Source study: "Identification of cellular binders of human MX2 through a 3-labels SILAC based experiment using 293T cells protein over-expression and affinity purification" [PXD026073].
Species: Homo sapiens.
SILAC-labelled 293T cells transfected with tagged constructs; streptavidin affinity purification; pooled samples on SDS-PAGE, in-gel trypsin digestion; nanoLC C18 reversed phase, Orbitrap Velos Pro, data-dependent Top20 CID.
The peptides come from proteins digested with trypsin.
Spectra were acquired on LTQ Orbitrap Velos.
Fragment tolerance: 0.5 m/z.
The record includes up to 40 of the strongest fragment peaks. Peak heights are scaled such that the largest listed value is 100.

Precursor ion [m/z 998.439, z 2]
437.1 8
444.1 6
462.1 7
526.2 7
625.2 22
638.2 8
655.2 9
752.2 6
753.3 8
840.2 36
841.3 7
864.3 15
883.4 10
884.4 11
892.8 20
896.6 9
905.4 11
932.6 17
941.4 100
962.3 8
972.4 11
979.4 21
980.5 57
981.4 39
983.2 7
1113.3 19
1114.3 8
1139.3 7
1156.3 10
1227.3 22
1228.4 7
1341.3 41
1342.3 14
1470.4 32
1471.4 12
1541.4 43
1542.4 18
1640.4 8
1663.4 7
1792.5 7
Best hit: NPGSVAENNLC[Carbamidomethyl]SQYEE[Carbamidomethyl]K
Reliability: 0.40
Alternatives: NPGSVAENNLC[Carbamidomethyl]SQYE[Carbamidomethyl]EK - 0.30; NPGSVAENNLC[Carbamidomethyl]SQYEEK[Carbamidomethyl] - 0.05
Fragment annotation, assuming the first: {"b5-H2O": 437.1, "y3-H2O": 444.1, "y3": 462.1, "b6": 526.2, "y4": 625.2, "b7-NH3": 638.2, "b7": 655.2, "b8-NH3": 752.2, "y5": 753.3, "y6": 840.2, "y6 13C": 841.3, "y14^2": 864.3, "b9": 883.4, "y15^2": 892.8, "y16^2": 941.4, "b10-NH3": 979.4, "y7-NH3": 983.2, "y8": 1113.3, "y8 13C": 1114.3, "b11-NH3": 1139.3, "b11": 1156.3, "y9": 1227.3, "y9 13C": 1228.4, "y10": 1341.3, "y10 13C": 1342.3, "y11": 1470.4, "y11 13C": 1471.4, "y12": 1541.4, "y12 13C": 1542.4, "y13": 1640.4, "b15": 1663.4}